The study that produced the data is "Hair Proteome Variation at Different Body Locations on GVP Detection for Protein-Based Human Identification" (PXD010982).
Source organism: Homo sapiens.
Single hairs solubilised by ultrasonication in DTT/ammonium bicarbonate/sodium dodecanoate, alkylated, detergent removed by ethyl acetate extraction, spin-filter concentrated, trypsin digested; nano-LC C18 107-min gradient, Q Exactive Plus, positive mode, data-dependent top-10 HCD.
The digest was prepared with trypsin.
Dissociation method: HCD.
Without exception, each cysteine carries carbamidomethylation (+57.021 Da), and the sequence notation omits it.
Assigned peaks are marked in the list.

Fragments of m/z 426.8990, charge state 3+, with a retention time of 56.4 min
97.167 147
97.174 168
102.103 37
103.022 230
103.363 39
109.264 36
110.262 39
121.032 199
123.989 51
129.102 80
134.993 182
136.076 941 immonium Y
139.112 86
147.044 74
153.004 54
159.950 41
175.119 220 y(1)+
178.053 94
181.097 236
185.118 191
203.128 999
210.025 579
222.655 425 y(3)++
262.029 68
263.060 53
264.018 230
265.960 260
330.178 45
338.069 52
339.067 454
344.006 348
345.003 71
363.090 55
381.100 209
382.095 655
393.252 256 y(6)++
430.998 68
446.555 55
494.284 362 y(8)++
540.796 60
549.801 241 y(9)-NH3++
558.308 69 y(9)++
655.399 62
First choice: YQSDIIDLRR
ID confidence: 99%
Other possibilities: nothing close
Elemental formula: C55H91N17O18
Monoisotopic mass: 1277.6728 Da
Matched intensity: 29%
Cleavages seen: 5 of 9
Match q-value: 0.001
Protein's organism: Homo sapiens
Neutral mass: 1277.675 Da
Termini: one end was not made by the enzyme
Order taken from the database: S3-D4, I5-D7, L8-R9